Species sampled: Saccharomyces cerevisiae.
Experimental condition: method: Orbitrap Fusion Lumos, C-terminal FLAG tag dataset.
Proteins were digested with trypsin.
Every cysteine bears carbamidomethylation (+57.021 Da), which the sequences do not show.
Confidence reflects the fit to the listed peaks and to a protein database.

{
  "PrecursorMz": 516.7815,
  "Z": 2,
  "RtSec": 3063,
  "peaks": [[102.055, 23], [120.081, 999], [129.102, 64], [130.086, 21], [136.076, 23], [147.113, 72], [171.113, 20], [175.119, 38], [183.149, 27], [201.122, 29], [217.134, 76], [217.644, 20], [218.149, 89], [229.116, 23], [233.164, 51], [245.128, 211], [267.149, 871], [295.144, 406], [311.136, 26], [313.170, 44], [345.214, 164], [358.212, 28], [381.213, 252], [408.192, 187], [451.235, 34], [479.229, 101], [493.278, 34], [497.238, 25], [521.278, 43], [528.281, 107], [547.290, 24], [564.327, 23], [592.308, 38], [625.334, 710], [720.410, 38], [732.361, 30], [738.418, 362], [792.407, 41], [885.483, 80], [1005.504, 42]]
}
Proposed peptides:
  FFLPFYAK	99%
Modifications: none
Monoisotopic mass: 1031.5480 Da
Precursor mass error: +0.4 ppm
From protein: Chromatin assembly factor 1 subunit A (RLF2, Q12495)
Protein positions: 253-260
Protein's organism: Saccharomyces cerevisiae
Marked peaks: imm F (120.081); y1-H2O (129.102); y1-NH3 (130.086); imm Y (136.076); y1 (147.113); y2-NH3 (201.122); int PF-CO (217.134); y2 (218.149); int PF (245.128); a2 (267.149); b2 (295.144); int FY (311.136); y5(2+) (313.170); int FLP (358.212); y3 (381.213); int PFY (408.192); int PFYA (479.229); int LPFY (521.278); y4 (528.281); y5 (625.334); y6 (738.418); y7 (885.483)